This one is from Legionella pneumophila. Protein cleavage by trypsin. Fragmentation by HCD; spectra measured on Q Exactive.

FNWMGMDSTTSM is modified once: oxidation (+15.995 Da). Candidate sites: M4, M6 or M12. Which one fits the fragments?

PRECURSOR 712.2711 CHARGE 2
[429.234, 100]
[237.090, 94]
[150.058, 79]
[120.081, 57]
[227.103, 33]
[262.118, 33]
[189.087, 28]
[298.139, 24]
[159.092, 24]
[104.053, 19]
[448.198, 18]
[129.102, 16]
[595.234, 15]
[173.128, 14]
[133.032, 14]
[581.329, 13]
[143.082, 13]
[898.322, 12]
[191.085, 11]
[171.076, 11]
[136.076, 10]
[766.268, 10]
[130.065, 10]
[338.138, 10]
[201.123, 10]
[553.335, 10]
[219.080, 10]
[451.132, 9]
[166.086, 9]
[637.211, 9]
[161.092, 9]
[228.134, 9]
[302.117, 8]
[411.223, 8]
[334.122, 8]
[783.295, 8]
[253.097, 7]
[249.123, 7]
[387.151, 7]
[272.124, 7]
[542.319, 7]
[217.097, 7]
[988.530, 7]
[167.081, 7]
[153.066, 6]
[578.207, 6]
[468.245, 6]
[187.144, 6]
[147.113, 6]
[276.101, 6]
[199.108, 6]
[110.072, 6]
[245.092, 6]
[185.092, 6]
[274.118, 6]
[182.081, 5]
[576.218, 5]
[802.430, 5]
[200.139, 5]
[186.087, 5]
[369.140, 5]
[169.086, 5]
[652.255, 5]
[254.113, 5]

It is on M4, making the peptide FNWM[Oxidation]GMDSTTSM. A fit to b4 at 595.234 and b5 at 652.255 is obtained with M4 and not with M6. Ion evidence (y1 at 150.058, y2 at 237.090 and b4 at 595.234) fits M4, not M12.

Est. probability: 0.98
Assigned peaks: 150.058 -> y1, 237.090 -> y2, 338.138 -> y3, 262.118 -> b2, 448.198 -> b3, 595.234 -> b4, 652.255 -> b5, 783.295 -> b6, 898.322 -> b7, 219.080 -> y2-H2O, 245.092 -> b2-NH3, 578.207 -> b4-NH3, 766.268 -> b6-NH3, 161.092 -> internal ST-CO, 171.076 -> internal ST-H2O, 189.087 -> internal ST, 334.122 -> internal WM[Oxidation], 451.132 -> internal M[Oxidation]GMD, 104.053 -> imm. M, 120.081 -> imm. F, 159.092 -> imm. W